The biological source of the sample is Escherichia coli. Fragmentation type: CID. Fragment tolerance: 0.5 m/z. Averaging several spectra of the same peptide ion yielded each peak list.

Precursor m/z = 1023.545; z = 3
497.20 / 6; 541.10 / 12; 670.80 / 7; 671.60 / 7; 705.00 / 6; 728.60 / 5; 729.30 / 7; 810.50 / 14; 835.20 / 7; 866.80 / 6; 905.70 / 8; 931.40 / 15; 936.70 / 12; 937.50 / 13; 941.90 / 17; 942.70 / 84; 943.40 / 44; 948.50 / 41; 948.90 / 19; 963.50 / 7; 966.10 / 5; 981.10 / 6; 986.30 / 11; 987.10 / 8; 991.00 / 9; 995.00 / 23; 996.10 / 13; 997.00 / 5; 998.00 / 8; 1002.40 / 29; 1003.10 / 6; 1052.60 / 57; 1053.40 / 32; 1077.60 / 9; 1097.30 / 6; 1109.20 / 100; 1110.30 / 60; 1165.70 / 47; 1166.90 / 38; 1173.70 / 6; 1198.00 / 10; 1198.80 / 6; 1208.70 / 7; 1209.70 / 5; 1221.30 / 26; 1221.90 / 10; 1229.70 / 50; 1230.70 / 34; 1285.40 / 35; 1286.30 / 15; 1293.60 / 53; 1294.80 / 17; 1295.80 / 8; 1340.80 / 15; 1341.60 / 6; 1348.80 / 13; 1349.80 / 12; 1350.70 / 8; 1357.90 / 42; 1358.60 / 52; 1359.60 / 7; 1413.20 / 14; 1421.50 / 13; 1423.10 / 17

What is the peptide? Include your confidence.
1) LLQQQQIIDQELYDM(+15.99)LSARPLGVQPR: secure, 99%

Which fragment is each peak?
{"541.10": "y10²⁺ or b9²⁺", "670.80": "y12²⁺", "728.60": "y13²⁺", "866.80": "y15²⁺", "931.40": "y16²⁺", "937.50": "a8", "948.50": "y24³⁺ or b8-NH3", "995.00": "y17²⁺ or b16²⁺", "1052.60": "y18²⁺", "1109.20": "y19²⁺", "1165.70": "y20²⁺", "1208.70": "b10", "1209.70": "b10+i", "1229.70": "y21²⁺", "1293.60": "y22²⁺", "1340.80": "y12", "1348.80": "y23-H2O²⁺", "1357.90": "y23²⁺"}

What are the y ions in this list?
y12, y13, y15, y16, y18, y19, y20, y21, y22 and y23.

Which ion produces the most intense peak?
The m/z 1109.20 peak is y19²⁺, meaning the last 19 residues (IDQELYDMLSARPLGVQPR), charge 2+.

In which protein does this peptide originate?
Penicillin-binding protein 1B (mrcB, P02919), residues 379 to 404.

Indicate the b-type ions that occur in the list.
b10.